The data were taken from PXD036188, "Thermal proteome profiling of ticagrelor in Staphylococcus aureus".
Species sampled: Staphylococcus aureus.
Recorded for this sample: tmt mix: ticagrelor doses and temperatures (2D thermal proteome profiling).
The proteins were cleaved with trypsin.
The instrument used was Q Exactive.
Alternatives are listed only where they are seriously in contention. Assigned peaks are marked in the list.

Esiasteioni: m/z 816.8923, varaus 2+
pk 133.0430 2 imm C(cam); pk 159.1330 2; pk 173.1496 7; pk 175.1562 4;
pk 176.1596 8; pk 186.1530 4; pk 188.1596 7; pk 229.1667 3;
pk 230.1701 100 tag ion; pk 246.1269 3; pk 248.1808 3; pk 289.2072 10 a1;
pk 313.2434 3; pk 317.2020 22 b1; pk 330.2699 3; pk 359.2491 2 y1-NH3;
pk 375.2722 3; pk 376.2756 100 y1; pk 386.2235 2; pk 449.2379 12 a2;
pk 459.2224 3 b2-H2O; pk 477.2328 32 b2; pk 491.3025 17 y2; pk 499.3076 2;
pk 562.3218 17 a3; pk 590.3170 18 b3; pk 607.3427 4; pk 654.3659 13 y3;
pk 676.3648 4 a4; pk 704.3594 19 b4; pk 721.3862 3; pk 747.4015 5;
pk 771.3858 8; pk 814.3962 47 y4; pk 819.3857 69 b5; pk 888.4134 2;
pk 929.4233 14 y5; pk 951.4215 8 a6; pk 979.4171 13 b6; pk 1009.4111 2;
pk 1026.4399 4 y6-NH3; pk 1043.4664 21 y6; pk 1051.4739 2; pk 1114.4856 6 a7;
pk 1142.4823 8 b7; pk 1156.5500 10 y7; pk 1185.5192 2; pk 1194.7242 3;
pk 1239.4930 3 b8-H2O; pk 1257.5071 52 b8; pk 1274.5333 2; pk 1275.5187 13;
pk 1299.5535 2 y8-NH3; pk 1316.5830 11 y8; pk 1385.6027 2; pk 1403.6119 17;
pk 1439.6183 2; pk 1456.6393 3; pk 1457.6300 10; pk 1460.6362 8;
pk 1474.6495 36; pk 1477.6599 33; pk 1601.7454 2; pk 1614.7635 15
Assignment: [TMT6plex]-SC[Carbamidomethyl]LNDC[Carbamidomethyl]YDK[TMT6plex] (very strong, 99%)
Modifications: a TMT 6/10/11-plex tag on the N-terminus, carbamidomethylation on C2, carbamidomethylation on C6 and a TMT 6/10/11-plex tag on K9 | Molecular formula: C62[13C]8H111N15[15N]2O23S2 | Calculated monoisotopic mass: 1631.7689 Da | Error: +0.7 ppm | Share of listed intensity explained: 74% | Cleavages seen: 8 of 8 | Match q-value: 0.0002 | Observed mass: 1631.770 Da | Residues the ladder does not order: none